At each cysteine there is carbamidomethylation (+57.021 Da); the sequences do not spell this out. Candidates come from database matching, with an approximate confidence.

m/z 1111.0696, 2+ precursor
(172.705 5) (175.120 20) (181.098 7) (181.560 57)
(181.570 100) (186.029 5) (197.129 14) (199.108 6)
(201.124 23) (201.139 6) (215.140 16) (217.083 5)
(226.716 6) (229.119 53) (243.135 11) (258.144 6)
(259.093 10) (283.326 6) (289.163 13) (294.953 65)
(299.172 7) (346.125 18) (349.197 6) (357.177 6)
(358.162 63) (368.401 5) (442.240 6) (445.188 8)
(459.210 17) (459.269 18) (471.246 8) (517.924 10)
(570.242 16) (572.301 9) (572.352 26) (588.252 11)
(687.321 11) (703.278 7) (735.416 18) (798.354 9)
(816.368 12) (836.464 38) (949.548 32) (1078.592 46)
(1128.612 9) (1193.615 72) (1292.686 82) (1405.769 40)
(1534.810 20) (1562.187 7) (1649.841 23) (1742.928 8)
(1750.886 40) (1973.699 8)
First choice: VEEITDEIVDELTYLK[+42.0106]NR - secure
Mods: acetylation on K16 | Theoretical neutral mass: 2220.1162 Da | Bond coverage: 16 of 17 | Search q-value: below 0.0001 | Protein match: Endoplasmic reticulum vesicle protein 25 (ERV25, P54837) | Position in protein: 147-164
Interpreted peaks: 175.120 = y1, 197.129 = internal IT-H2O, 201.124 = a2, 215.140 = internal IT, 217.083 = internal TD, 229.119 = b2, 243.135 = internal EI, 259.093 = internal EE, 289.163 = y2, 346.125 = internal TDE, 358.162 = b3, 442.240 = y3-NH3, 459.210 = internal EITD, 459.269 = y3, 471.246 = b4, 572.352 = y4, 687.321 = b6, 735.416 = y5, 798.354 = b7-H2O, 816.368 = b7, 836.464 = y6, 949.548 = y7, 1078.592 = y8, 1193.615 = y9, 1292.686 = y10, 1405.769 = y11, 1534.810 = y12, 1649.841 = y13, 1750.886 = y14

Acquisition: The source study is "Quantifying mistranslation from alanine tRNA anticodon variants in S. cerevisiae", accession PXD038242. Species sampled: Saccharomyces cerevisiae. Digestion of the proteins employed trypsin. Setup: Orbitrap Eclipse, HCD.